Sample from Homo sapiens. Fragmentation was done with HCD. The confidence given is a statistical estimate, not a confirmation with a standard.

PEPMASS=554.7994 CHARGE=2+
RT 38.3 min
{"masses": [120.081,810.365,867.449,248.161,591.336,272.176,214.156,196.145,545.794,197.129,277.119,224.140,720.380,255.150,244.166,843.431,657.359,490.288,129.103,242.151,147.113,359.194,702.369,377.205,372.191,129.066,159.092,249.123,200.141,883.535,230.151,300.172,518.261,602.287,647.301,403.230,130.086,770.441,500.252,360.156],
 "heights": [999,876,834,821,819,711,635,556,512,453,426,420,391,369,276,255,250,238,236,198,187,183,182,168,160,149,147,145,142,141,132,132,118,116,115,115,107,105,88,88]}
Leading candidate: QIFETLETK (prob. 99%)
PTMs: none
Molecular formula: C50H81N11O17
Calculated mass: 1107.5812 Da
Error: +2.8 ppm
Matched intensity: 64%
Explained peaks:
mz,ion
120.081,immonium F
129.103,y1-H2O
130.086,y1-NH3
147.113,y1
214.156,a2
224.140,b2-H2O
230.151,y2-H2O
242.151,b2
248.161,y2
249.123,internal-FE-CO
277.119,internal-FE
359.194,y3-H2O
372.191,b3-NH3
377.205,y3
490.288,y4
500.252,b4-H2O
518.261,b4
545.794,precursor-H2O^2
591.336,y5
602.287,b5-NH3
702.369,y6-H2O
720.380,y6
843.431,b7-H2O
867.449,y7